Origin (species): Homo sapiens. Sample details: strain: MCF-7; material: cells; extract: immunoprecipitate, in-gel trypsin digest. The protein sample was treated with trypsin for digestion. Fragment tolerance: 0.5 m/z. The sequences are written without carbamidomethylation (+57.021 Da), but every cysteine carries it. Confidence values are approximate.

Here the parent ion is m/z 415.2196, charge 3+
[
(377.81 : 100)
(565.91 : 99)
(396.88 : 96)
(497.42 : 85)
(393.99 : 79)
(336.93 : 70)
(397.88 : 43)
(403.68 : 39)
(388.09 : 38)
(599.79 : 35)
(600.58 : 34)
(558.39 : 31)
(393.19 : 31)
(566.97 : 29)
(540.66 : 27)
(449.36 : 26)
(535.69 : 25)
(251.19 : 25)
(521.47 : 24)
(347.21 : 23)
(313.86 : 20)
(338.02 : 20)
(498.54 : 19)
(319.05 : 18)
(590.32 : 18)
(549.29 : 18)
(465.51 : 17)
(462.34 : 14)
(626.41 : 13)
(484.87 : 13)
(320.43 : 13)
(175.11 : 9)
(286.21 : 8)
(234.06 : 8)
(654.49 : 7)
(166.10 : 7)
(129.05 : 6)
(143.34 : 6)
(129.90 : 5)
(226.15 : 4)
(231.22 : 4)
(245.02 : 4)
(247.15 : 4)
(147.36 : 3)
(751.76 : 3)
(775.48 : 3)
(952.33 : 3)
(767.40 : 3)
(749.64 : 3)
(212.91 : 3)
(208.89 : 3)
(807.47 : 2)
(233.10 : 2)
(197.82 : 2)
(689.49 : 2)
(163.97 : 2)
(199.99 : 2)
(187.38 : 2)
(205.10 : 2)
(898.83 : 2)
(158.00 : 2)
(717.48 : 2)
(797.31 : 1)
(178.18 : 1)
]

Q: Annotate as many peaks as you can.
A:
234.06 y2 +SK
347.21 y3 +L
462.34 y4 +D
590.32 y5 +Q
497.42 y8++ +M[Oxidation]QK
565.91 y9++ +H
377.81 y9+++
251.19 b2 +IH
654.49 b5 +M[Oxidation]QK
449.36 b7++ +QD
549.29 b9++ +LS
129.05 y1-H2O
233.10 b2-H2O
540.66 b9-H2O++ or b9-NH3++

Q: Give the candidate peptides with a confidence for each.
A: IHM[Oxidation]QKQDLSK - 99%